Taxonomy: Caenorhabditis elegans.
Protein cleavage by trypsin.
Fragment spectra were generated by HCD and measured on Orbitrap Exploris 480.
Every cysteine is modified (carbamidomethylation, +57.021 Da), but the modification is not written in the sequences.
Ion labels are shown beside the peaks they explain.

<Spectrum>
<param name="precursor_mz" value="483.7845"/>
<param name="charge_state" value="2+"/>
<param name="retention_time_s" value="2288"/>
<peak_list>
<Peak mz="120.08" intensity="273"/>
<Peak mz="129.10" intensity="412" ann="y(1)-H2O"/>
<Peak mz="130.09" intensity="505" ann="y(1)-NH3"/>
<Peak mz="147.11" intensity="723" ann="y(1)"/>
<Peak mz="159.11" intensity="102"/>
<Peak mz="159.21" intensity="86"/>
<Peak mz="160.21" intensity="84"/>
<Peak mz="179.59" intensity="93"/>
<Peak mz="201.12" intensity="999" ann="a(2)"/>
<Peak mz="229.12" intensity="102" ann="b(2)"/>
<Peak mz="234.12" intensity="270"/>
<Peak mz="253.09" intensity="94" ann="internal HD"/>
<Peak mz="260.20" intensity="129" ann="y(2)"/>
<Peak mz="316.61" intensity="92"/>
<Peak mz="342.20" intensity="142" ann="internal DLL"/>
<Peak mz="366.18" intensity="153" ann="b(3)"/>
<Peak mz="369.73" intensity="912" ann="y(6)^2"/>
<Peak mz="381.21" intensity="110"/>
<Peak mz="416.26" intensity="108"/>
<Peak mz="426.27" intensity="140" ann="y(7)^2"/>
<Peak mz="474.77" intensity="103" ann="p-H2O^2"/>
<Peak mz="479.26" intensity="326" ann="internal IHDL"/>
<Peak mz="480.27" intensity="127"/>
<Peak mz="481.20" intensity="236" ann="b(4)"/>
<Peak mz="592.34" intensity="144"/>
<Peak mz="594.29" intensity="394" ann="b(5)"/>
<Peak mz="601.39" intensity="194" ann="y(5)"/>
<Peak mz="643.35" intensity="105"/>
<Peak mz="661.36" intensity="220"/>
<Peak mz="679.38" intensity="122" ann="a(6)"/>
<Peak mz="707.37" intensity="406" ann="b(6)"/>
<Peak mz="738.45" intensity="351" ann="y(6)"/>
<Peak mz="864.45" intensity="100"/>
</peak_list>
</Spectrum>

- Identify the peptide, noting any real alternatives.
  1. DIHDLLIK (0.99)

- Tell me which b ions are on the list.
  b2, b3, b4, b5 and b6.